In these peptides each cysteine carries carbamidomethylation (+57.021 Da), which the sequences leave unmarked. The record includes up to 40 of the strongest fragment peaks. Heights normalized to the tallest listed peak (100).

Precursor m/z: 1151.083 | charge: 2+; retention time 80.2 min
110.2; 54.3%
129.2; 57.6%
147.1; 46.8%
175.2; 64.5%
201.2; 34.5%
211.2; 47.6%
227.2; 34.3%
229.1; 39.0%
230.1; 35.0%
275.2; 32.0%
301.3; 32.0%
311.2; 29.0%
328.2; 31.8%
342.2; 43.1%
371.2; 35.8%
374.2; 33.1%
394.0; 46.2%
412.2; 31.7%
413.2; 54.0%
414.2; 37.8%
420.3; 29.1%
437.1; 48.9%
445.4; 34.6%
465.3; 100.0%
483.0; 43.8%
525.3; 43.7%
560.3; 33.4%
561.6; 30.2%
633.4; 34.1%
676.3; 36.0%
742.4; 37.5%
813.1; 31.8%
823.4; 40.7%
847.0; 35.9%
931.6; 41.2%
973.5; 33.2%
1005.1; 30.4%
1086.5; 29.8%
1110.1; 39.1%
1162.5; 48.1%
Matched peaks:
147.1,y1
275.2,y2
560.3,y5
973.5,y9
1086.5,y10
311.2,b3
412.2,b4
483.0,b5
129.2,y1-H2O
465.3,b5-H2O
823.4,b8-H2O
Sequence: (pyro)-QQATAQTETSDALATQLTALQK
Estimated probability: 90%
Modifications: cyclisation to pyroglutamate on the N-terminus | Elemental formula: C96H161N27O38 | Intensity explained: 29% | Bond coverage: 8 of 21 | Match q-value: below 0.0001 | Measured neutral mass: 2300.151 Da | Residues the ladder does not order: Q1-A3, Q6-A12, A14-L17, T18-L20

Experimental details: This sample is of Salmonella phage SPN3US origin. Digestion was done with trypsin. Source instrument: Orbitrap Fusion Lumos. Expect fragment mass errors of up to 0.5 m/z.